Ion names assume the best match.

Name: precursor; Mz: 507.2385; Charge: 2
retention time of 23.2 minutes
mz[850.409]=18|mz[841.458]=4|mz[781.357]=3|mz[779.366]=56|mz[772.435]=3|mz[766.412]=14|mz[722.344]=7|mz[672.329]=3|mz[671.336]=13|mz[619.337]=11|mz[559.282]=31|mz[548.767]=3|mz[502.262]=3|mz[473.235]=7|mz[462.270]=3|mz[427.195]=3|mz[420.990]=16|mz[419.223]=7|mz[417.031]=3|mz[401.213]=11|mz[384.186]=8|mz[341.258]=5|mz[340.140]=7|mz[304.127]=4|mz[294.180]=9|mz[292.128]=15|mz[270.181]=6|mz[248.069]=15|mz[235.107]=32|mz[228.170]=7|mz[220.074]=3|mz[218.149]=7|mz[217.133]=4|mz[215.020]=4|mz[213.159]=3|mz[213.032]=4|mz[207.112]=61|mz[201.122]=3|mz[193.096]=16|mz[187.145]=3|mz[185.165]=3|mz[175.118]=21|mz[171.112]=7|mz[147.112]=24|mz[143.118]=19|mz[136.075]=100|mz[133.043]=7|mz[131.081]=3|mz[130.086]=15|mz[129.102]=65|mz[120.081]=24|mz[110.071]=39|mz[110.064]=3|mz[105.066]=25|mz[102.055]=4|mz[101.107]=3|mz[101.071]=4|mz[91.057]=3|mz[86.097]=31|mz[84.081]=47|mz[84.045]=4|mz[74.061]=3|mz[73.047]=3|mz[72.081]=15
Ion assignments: 136.075: Imm-Y; 207.112: a2; 779.366: y7; 235.107: b2; 559.282: y5; 175.118: y1; 850.409: y8; 292.128: b3; 401.213: y3; 384.186: y3-NH3; 722.344: y6; 102.055: Imm-E; 84.045: Imm-E-H2O; 74.061: Imm-T; 502.262: y4
Candidates:
#1 YAGYGTPER | secure
Chemical formula: C45H64N12O15
Theoretical neutral mass: 1012.4614 Da
Cleavages seen: 7 of 8
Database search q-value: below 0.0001
Residues whose order the peaks leave open: P7-E8

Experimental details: Derived from Nasonia vitripennis. The peptides result from digestion with trypsin. The mass spectrometer was Q Exactive HF.